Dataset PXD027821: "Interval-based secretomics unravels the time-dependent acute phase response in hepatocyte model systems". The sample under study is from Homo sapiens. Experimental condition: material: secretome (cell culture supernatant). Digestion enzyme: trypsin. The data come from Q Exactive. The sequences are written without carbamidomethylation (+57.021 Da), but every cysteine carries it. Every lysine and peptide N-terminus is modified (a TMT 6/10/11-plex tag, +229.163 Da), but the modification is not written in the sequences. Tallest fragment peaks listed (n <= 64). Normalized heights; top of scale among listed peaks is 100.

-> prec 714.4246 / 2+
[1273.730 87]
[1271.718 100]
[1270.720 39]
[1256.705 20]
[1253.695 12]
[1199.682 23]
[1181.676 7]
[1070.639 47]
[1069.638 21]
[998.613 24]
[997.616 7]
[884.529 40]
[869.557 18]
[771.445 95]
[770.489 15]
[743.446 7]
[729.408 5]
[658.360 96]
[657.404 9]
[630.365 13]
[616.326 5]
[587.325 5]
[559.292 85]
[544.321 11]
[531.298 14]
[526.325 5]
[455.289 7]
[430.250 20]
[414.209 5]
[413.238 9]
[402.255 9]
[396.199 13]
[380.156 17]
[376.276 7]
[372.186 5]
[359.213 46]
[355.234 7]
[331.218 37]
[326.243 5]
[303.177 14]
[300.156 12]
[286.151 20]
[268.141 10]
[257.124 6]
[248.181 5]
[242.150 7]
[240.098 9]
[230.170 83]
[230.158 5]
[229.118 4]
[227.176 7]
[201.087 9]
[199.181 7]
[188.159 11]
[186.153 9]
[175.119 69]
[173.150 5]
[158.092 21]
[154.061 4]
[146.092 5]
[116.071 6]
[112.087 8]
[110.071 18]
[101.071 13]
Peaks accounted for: 175.119 (y_1 +R), 303.177 (y_2 +Q), 544.321 (y_4 +LQ), 657.404 (y_5 +L), 770.489 (y_6 +L), 869.557 (y_7 +V), 1069.638 (y_9 +AE), 359.213 (b_1 +E), 430.250 (b_2 +A), 559.292 (b_3 +E), 658.360 (b_4 +V), 771.445 (b_5 +L), 884.529 (b_6 +L), 997.616 (b_7 +L), 158.092 (y_1-NH3), 286.151 (y_2-NH3), 414.209 (y_3-NH3), 331.218 (a_1), 402.255 (a_2), 531.298 (a_3), 630.365 (a_4), 743.446 (a_5), 199.181 (internal LL-CO), 201.087 (internal AE), 227.176 (internal LL), 229.118 (internal EV), 242.150 (internal LQ), 257.124 (internal QQ), 300.156 (internal AEV), 326.243 (internal VLL), 355.234 (internal LLQ), 413.238 (internal AEVL), 455.289 (internal EVLL), 101.071 (Q immonium), 112.087 (R-NH3 immonium), 230.170 (cleaved tag)
Candidate sequences: {"EAEVLLLQQR": "99%"}
PTMs: only the fixed ones; Chemical formula: C60[13C]4H111N16[15N]O19; Backbone bonds with an ion: 9 of 9; Source protein: Periplakin (PPL, O60437); Position in protein: 1028-1037; Protein's organism: Homo sapiens; Observed mass: 1426.835 Da